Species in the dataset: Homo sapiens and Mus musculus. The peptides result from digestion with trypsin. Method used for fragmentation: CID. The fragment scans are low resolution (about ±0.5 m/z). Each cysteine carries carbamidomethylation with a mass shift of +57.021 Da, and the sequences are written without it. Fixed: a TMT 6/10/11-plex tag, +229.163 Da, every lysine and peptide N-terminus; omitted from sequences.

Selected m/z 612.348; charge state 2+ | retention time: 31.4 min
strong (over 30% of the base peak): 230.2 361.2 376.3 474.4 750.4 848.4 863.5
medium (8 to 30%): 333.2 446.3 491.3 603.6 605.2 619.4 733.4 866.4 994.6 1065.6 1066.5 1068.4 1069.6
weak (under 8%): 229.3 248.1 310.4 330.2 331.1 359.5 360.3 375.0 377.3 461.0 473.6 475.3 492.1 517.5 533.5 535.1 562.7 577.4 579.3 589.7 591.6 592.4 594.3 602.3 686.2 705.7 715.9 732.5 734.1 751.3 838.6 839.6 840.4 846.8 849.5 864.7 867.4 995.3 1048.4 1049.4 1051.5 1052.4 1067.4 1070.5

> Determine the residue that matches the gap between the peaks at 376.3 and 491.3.
The peaks are 115.0 apart, matching aspartate (D) with residue mass 115.0.

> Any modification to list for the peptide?
Negative.

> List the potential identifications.
  MLGAMDK 95%

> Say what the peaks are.
333.2 a1, 361.2 b1, 376.3 y1, 377.3 y1 13C, 446.3 a2, 474.4 b2, 475.3 b2 13C, 491.3 y2, 492.1 y2 13C, 602.3 b4, 603.6 precursor-H2O²⁺, 605.2 y3-NH3, 733.4 b5, 750.4 y5, 751.3 y5 13C, 848.4 b6, 849.5 b6 13C, 863.5 y6

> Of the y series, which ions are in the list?
y1, y2, y5 and y6.

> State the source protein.
Tyrosine-protein phosphatase non-receptor type 23 (PTPN23, Q9H3S7, Homo sapiens), residues 127 to 133 (shared; other genes: 1).

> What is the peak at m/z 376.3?
At m/z 376.3: y1, corresponding to the last residue (K), charge 1+.

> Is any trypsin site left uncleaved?
Zero.